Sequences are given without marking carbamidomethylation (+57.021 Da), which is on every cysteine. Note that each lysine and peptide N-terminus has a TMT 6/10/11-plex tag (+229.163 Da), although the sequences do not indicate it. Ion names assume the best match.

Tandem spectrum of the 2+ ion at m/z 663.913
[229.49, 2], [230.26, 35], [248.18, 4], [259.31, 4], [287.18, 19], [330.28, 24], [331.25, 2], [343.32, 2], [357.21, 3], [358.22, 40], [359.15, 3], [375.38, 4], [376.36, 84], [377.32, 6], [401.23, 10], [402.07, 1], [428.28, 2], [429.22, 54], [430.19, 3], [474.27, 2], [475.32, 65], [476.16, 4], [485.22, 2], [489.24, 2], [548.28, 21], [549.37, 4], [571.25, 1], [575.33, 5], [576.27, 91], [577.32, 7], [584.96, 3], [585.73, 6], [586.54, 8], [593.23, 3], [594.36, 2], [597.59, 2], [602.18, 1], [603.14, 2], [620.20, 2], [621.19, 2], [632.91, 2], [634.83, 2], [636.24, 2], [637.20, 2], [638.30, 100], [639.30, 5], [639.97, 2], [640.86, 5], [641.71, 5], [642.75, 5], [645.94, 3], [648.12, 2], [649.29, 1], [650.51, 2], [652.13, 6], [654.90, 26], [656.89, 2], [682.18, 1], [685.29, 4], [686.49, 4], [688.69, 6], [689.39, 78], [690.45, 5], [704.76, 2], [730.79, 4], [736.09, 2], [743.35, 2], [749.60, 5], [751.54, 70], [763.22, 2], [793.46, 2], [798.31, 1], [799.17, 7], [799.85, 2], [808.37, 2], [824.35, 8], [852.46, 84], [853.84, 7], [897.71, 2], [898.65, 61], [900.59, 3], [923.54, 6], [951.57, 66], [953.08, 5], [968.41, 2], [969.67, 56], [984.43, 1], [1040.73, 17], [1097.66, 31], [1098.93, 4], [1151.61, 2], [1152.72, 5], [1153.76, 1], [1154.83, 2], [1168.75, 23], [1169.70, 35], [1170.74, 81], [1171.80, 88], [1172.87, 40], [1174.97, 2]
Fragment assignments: {"638.30": "y3", "576.27": "b4", "376.36": "y1 or y4^2", "852.46": "b6", "689.39": "b5", "751.54": "y4", "951.57": "b7", "475.32": "y2", "898.65": "y5", "969.67": "y6", "429.22": "b3", "358.22": "b2", "654.90": "p-H2O^2", "330.28": "a2", "548.28": "a4", "287.18": "b1", "1040.73": "y7", "401.23": "a3", "577.32": "b4+i", "923.54": "a7", "690.45": "b5+i", "639.30": "y3+i", "259.31": "a1", "476.16": "y2+i", "430.19": "b3+i"}
Putative IDs: {"GAAFLYVK": 0.99}
PTMs: only the fixed ones | Molecular formula: C59[13C]8H105N11[15N]2O14 | Matched intensity: 65% | Bonds covered: 7 of 7 | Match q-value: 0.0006 | Protein match: Hercynylcysteine sulfoxide lyase (PAPYR_1008, A0ABQ8UU57) | Protein positions: 235-242 | Species: Paratrimastix pyriformis | Neutral mass: 1325.811 Da

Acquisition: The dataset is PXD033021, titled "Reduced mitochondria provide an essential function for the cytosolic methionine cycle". Sample organism: Paratrimastix pyriformis. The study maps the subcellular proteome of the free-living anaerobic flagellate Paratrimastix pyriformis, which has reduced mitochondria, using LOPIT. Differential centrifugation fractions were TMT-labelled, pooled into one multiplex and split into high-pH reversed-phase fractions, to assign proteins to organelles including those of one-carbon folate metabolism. Conditions of this sample: material: cells; tmt channels: differential centrifugation subcellular fractions (LOPIT). Protease: trypsin. MS instrument: Orbitrap Fusion | fragmentation: CID. Fragment masses are of low resolution, good to about 0.5 m/z.